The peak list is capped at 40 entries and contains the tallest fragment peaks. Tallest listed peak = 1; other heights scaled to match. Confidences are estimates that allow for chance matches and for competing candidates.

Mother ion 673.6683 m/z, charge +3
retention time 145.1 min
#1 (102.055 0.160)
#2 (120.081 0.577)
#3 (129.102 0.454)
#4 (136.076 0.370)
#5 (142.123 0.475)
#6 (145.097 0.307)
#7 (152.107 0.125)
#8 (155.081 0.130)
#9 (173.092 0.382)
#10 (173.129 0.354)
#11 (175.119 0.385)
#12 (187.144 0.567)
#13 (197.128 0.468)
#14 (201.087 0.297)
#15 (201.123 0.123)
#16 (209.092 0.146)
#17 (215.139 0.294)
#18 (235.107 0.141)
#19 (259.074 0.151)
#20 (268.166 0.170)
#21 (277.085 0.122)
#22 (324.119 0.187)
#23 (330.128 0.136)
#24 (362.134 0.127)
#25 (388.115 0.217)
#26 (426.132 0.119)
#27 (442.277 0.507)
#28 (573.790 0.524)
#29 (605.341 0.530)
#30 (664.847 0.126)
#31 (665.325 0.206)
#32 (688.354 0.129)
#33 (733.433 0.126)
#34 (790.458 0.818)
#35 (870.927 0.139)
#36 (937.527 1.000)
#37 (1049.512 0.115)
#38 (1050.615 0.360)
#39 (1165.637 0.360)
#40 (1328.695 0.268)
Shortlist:
1. ITAEEM(+15.99)YDIFGKYGPIR	0.99
Modifications: oxidation on M6
Formula: C92H139N21O28S
Calculated mass: 2017.9819 Da
Error: +0.6 ppm
Matched intensity: 71%
Bonds covered: 10 of 16
Protein: Splicing factor 3B subunit 6 (SF3B6, Q9Y3B4)
Location: 30-46
Protein's organism: Homo sapiens
Measured neutral mass: 2017.983 Da
Fragment annotation: 937.53 -> y8 | 790.46 -> y7 | 120.08 -> imm F | 187.14 -> a2 | 605.34 -> y5 | 442.28 -> y4 | 197.13 -> b2-18 | 175.12 -> y1 | 173.09 -> int. TA | 136.08 -> imm Y | 1165.64 -> y10 | 1050.62 -> y9 | 145.10 -> int. TA-28 | 201.09 -> int. AE | 215.14 -> b2 | 1328.70 -> y11 | 268.17 -> b3-18 | 102.06 -> imm E | 259.07 -> int. EM(+15.99)-18 | 330.13 -> int. AEE | 155.08 -> int. GP | 733.43 -> y6 | 277.09 -> int. EM(+15.99) | 426.13 -> int. M(+15.99)YD

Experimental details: The sample was taken from Homo sapiens. Sample conditions: material: primary fibroblasts; treatment: untreated control; extract: nuclear protein fraction; method: LC-MS/MS Q Exactive, data-dependent, label-free. Proteolysis: trypsin. Fragmentation was done with HCD.